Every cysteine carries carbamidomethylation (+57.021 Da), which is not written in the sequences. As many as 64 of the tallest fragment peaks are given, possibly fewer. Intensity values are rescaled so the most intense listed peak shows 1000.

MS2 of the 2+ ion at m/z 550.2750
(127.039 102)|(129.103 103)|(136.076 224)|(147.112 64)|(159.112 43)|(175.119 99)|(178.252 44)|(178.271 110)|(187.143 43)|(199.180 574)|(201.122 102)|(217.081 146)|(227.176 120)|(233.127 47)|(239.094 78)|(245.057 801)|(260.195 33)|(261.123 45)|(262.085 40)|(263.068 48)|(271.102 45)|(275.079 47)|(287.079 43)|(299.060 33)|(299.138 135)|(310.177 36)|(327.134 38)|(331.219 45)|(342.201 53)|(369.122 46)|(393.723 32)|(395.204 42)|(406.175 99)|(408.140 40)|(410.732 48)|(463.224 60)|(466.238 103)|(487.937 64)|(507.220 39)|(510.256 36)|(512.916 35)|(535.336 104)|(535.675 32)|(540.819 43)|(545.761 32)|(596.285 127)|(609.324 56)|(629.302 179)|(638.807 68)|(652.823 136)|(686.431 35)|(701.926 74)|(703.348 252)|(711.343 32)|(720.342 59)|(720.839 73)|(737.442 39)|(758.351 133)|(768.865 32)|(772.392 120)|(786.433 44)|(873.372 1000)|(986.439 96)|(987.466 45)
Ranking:
#1 LIDEYAYGR (0.99)
Mods: none
Precursor error: +0.8 ppm
Backbone bonds with an ion: 7 of 8
Protein: UDP-glucuronosyltransferase 3A1 (Ugt3a1, Q3UP75)
Precursor neutral mass: 1098.535 Da
Stretches of unproven order: Y7-G8
Annotation:
Y immonium 136.08
y1 175.12
a2 199.18
b2 227.18
b3 342.20
y3 395.20
internal-DEY 408.14
y4 466.24
y5 629.30
y6 758.35
y7 873.37
y8 986.44

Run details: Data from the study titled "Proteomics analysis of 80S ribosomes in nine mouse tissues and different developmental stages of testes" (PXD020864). Species sampled: Mus musculus. Conditions of this sample: material: liver; time: adult; extract: 80S ribosome (monosome) proteins. Cleaved with trypsin. Run on Orbitrap Fusion Lumos, fragmented with HCD.